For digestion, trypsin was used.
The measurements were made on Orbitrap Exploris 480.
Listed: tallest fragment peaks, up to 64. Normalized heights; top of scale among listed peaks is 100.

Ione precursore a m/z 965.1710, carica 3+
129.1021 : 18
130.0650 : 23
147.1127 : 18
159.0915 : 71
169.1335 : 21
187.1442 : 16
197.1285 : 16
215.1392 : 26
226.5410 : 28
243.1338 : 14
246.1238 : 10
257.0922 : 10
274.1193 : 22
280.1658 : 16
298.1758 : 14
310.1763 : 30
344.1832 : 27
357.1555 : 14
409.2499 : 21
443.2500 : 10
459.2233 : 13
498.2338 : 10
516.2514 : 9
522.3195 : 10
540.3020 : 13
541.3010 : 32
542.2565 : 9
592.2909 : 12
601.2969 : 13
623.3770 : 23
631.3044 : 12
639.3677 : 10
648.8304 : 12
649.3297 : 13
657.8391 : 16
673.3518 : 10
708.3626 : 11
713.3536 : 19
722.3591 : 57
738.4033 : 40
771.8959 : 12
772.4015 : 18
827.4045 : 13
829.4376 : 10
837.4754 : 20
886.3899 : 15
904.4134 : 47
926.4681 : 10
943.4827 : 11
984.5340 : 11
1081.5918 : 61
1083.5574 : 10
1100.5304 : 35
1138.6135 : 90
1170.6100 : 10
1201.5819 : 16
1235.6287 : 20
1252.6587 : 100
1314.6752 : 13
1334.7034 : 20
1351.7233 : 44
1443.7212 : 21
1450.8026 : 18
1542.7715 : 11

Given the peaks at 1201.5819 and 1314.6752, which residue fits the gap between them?
The peaks are 113.0933 apart, matching leucine or isoleucine (L/I) with residue mass 113.0841.

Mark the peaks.
147.1127 y1+, 310.1763 y2+, 409.2499 y3+, 623.3770 y5+, 738.4033 y6+, 837.4754 y7+, 984.5340 y8+, 1081.5918 y9+, 541.3010 y9++, 1138.6135 y10+, 1252.6587 y11+, 1351.7233 y12+, 1450.8026 y13+, 274.1193 b2+, 904.4134 b8+, 1100.5304 b10+, 1201.5819 b11+, 601.2969 b11++, 1314.6752 b12+, 657.8391 b12++, 1443.7212 b13+, 722.3591 b13++, 1542.7715 b14+, 771.8959 b14++, 129.1021 y1-H2O+, 1235.6287 y11-NH3+, 1334.7034 y12-NH3+, 357.1555 b3-H2O+, 542.2565 b10-NH3++, 592.2909 b11-H2O++, 648.8304 b12-H2O++, 649.3297 b12-NH3++, 713.3536 b13-H2O++, 246.1238 a2+, 169.1335 int(PV-CO), 187.1442 int(TL-CO), 197.1285 int(PV), 215.1392 int(TL), 243.1338 int(LE), 280.1658 int(PVT-H2O), 298.1758 int(PVT), 344.1832 int(TLE), 443.2500 int(VTLE), 459.2233 int(PFVD), 540.3020 int(PVTLE), 639.3677 int(PVTLEV), 673.3518 int(PFVDTI), 159.0915 imm W, 772.4015 b14++ M+1

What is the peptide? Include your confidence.
WSTGDTKQPVTLEVVNGPFVDTIVYK, 99%